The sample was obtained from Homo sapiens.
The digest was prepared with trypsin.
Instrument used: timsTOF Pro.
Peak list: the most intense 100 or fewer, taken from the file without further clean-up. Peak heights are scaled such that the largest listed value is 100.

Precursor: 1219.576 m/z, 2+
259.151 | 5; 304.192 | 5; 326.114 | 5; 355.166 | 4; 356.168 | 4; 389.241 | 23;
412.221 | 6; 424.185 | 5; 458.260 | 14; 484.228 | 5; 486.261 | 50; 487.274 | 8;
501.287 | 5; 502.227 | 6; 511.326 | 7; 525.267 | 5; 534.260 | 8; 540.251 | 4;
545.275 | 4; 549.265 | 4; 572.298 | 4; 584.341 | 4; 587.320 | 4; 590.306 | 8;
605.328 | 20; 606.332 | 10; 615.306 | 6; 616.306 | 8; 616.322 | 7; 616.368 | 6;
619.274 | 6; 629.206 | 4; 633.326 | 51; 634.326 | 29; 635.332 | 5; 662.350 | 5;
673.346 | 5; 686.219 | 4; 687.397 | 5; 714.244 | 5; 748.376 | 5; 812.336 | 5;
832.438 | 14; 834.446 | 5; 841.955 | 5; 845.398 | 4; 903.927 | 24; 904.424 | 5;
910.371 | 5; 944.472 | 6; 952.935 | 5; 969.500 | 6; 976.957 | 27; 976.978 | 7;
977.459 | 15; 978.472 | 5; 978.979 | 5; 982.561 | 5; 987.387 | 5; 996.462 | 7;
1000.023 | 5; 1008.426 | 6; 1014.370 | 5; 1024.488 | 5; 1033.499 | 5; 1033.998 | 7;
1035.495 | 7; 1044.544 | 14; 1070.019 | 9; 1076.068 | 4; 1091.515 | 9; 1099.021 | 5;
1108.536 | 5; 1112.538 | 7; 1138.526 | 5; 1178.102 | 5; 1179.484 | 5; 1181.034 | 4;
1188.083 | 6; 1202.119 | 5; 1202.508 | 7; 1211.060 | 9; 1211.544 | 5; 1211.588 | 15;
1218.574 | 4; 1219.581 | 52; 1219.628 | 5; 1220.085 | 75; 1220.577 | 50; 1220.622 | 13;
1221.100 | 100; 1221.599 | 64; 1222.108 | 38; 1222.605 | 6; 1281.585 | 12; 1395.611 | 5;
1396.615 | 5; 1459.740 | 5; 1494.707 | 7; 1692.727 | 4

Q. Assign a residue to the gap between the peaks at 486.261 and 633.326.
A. For a gap of 147.065, the match is phenylalanine (F), with residue mass 147.068.

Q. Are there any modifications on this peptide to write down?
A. Yes, it bears propionamide on C12 and oxidation on M13.

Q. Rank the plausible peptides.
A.
* DVSALFPDVVNC[+71.0371]M[+15.9949]QTDNLELK: high, 99%

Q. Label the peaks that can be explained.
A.
m/z 355.166: b4-H2O
m/z 389.241: y3
m/z 458.260: a5
m/z 486.261: b5
m/z 525.267: internal-PDVVN
m/z 605.328: a6
m/z 606.332: a6 M+1
m/z 615.306: b6-H2O
m/z 616.368: y5
m/z 633.326: b6
m/z 634.326: b6 M+1
m/z 635.332: b6 M+2
m/z 832.438: y7
m/z 845.398: b8
m/z 944.472: b9
m/z 976.957: y16++
m/z 977.459: y16++ M+1
m/z 1024.488: y17-H2O++
m/z 1033.499: y17++
m/z 1033.998: y17++ M+1
m/z 1112.538: y19++
m/z 1211.060: precursor-NH3++
m/z 1219.581: precursor++
m/z 1220.085: precursor++ M+1
m/z 1220.577: precursor++ M+2
m/z 1281.585: y10
m/z 1395.611: y11
m/z 1396.615: y11 M+1
m/z 1494.707: y12

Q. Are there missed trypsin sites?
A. None.

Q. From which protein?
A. AP-1 complex subunit beta-1 (AP1B1, Q10567), residues 46 to 66.

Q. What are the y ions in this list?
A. y3, y5, y7, y10, y11, y12, y16, y17 and y19.

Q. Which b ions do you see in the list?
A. b5, b6, b8 and b9.